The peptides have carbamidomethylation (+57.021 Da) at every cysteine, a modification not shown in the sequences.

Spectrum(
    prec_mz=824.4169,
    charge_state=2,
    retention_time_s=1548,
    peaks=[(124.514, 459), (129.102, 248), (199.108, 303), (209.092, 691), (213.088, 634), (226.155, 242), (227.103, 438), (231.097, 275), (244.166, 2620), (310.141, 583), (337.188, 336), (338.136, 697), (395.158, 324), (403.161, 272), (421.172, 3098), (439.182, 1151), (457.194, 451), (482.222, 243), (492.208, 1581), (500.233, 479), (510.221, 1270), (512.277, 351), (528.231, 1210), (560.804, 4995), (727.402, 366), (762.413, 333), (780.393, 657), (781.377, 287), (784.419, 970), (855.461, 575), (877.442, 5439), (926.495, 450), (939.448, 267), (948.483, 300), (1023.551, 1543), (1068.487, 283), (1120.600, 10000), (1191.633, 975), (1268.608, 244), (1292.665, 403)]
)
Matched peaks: y1-H2O (129.10), a2 (199.11), b2-H2O (209.09), internal-DP (213.09), y2-H2O (226.16), b2 (227.10), internal-ET (231.10), y2 (244.17), internal-APPA (337.19), b3-H2O (338.14), b4-H2O (439.18), b4 (457.19), a5 (500.23), b5-H2O (510.22), y11++ (512.28), b5 (528.23), y12++ (560.80), y7 (727.40), y8 (784.42), y9 (855.46), y10 (926.50), y11 (1023.55), y12 (1120.60), y13 (1191.63)
Proposed peptide: EPETAPPAAGPVATDPK
Posterior probability: 0.99
Also possible: -
PTMs: none
Chemical formula: C72H114N18O26
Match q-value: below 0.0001
Neutral mass: 1646.819 Da
Order not fixed by the main ion series: E1-P2, E3-T4, P11-D15, P16-K17

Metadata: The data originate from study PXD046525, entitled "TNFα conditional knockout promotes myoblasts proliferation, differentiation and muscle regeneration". Source species: Mus musculus. Sample conditions: material: primary myoblasts; genotype: floxed control (Tnf flox); time: 2 days differentiation; extract: cytoplasmic protein fraction. The peptides come from proteins digested with trypsin. Instrument: Orbitrap Exploris 480 (fragmentation by HCD).